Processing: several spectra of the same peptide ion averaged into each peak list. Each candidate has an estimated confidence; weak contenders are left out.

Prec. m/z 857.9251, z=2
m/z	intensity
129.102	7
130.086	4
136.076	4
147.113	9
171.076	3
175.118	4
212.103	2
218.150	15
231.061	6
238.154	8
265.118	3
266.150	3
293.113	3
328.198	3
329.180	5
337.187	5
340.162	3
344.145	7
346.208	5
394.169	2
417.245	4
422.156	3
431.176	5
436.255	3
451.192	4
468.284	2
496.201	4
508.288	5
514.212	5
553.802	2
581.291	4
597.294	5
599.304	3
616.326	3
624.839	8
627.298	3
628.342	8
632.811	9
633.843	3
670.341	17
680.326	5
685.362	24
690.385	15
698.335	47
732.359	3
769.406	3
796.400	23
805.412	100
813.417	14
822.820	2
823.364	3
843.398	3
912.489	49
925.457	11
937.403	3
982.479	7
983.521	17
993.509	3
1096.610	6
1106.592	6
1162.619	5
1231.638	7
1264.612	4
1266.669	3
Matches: {"DDLSM(+57.02)IAVQGPNAQAK": 0.99}
Modifications: carbamidomethylation on M5 | Chemical formula: C71H119N21O26S | Theoretical neutral mass: 1713.8356 Da | Cleavages seen: 13 of 15 | Protein: Aminomethyltransferase (gcvT, P27248) | Residues: 140-155 | Order taken from the database: P11-N12
Marked peaks: [(912.489, "y9"), (685.362, "y7"), (796.400, "y8-NH3"), (983.521, "y10"), (218.150, "y2"), (813.417, "y8"), (147.113, "y1"), (628.342, "y6"), (129.102, "y1-H2O"), (344.145, "b3"), (231.061, "b2"), (1096.610, "y11"), (346.208, "y3"), (431.176, "b4"), (329.180, "y3-NH3"), (417.245, "y4"), (130.086, "y1-NH3"), (328.198, "y3-H2O"), (340.162, "GPNA internal")]

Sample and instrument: The sample analysed here came from Escherichia coli. Fragmented by HCD.